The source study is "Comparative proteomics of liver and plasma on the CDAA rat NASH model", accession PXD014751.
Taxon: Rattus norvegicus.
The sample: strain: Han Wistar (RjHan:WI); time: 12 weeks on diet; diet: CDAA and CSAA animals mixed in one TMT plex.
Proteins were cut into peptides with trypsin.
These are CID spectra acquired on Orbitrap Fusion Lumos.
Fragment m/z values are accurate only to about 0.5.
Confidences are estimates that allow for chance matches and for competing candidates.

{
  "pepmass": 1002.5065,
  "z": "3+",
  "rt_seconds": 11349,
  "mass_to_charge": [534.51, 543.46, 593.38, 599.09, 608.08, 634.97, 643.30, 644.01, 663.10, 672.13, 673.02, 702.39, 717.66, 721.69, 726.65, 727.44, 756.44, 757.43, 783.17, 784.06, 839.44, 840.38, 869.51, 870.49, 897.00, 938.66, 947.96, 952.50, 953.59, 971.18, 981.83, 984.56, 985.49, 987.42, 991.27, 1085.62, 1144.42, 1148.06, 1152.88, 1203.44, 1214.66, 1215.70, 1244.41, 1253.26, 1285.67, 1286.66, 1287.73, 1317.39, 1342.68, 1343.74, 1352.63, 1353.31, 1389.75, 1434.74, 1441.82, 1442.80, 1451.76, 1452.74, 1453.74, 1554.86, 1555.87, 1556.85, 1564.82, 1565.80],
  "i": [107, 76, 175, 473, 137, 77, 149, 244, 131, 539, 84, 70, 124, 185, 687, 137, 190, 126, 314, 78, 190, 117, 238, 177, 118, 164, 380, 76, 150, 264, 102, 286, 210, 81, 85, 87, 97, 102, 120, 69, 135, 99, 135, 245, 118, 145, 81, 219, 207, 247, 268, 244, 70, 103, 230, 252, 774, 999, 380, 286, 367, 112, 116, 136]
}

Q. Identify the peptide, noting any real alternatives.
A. (tmt)-SYIYLDTEAGVLPC(cam)NQIHTVQAHF
Est. probability: 99%

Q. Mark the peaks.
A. 543.46 = b7++; 593.38 = b3; 672.13 = b10++; 702.39 = y6; 726.65 = y12++; 756.44 = b4; 783.17 = y13++; 839.44 = y7; 840.38 = y7 13C; 869.51 = b5; 947.96 = b23+++; 952.50 = y8; 984.56 = b6; 985.49 = b6 13C; 1085.62 = b7; 1152.88 = b18++; 1203.44 = b19++; 1214.66 = b8; 1215.70 = b8 13C; 1285.67 = b9; 1342.68 = b10; 1441.82 = b11; 1442.80 = b11 13C; 1451.76 = y12; 1554.86 = b12; 1564.82 = y13; 1565.80 = y13 13C

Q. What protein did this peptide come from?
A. Alpha-1-inhibitor 3 (A1i3, P14046), residues 455 to 478; it is shared, with other genes numbering 3.

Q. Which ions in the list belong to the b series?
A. b3, b4, b5, b6, b7, b8, b9, b10, b11, b12, b18, b19 and b23.

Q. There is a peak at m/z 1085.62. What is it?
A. Peak at m/z 1085.62, assigned b7: the first 7 residues (SYIYLDT), charge 1+.